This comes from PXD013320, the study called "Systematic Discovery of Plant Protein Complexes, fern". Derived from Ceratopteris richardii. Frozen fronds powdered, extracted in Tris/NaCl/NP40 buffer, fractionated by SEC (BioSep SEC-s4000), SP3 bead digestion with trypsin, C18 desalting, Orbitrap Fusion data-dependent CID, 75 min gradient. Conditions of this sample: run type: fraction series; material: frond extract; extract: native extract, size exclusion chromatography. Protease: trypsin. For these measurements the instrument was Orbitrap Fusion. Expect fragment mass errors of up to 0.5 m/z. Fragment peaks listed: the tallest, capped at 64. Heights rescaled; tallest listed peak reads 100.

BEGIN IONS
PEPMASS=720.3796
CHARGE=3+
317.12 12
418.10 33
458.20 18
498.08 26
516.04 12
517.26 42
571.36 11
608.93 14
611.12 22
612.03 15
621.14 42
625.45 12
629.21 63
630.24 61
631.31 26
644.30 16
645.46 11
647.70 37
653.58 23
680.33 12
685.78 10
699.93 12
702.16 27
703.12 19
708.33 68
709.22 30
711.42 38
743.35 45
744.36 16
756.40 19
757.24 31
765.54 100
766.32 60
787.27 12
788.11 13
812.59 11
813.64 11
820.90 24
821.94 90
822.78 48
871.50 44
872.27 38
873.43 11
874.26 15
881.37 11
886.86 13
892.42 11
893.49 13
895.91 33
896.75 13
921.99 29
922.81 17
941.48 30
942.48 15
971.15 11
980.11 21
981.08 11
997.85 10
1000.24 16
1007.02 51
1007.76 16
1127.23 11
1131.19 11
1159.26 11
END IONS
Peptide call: EAPAFIDQGTEQEILVTGIK (99%)
Theoretical neutral mass: 2158.1158 Da; Precursor mass error: +0.6 ppm; Matched intensity: 51%; Bond coverage: 10 of 19; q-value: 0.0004; Observed mass: 2158.117 Da
Peak identities: 317.12 y3; 418.10 y4; 498.08 b5-H2O; 517.26 y5; 571.36 b11-H2O²⁺; 629.21 b6; 630.24 y6; 631.31 y6+i; 644.30 b12²⁺ or y12²⁺; 708.33 y13²⁺; 743.35 y7; 744.36 y7+i; 756.40 b14-H2O²⁺; 765.54 b14²⁺ or y14²⁺; 821.94 b15²⁺; 871.50 b16²⁺; 895.91 y16²⁺; 921.99 b17²⁺; 941.48 b18-H2O²⁺; 980.11 y18²⁺; 997.85 b19-H2O²⁺; 1007.02 b19²⁺